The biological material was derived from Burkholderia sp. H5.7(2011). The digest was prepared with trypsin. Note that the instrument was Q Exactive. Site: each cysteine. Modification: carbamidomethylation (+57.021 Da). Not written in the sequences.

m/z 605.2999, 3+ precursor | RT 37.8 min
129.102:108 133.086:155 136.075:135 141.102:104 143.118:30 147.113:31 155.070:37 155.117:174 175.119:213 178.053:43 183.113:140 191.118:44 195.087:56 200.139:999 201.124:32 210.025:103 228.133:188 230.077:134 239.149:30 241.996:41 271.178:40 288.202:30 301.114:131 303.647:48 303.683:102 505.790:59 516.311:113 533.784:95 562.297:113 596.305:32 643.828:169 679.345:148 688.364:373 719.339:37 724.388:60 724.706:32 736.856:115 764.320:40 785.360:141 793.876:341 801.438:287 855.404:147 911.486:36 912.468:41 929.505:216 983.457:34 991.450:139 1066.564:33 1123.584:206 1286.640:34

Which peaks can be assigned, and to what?
y(1) 175.119
y(2) 288.202
y(4) 516.311
y(6) 688.364
y(7) 801.438
y(8) 929.505
y(9) 1066.564
y(9)^2 533.784
y(10) 1123.584
y(10)^2 562.297
y(11) 1286.640
y(11)^2 643.828
y(12)^2 679.345
y(13)^2 736.856
y(14)^2 793.876
b(2) 228.133
y(2)-17 271.178
y(8)-18 911.486
y(8)-17 912.468
y(14)-17^2 785.360
a(2) 200.139
int(GH) 195.087
int(ND) 230.077
int(NDA) 301.114
Imm-Y 136.075

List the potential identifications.
NINDAYGHQIGDEVLR
Chance of being right: 99%

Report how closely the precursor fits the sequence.
The m/z calculates to 605.2991, so the error is +1.3 ppm.

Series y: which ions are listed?
y1, y2, y4, y6, y7, y8, y9, y10, y11, y12, y13 and y14.

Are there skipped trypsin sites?
Zero missed sites.

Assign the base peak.
m/z 200.139 corresponds to a(2), i.e. the first 2 residues (NI), charge 1+, minus CO.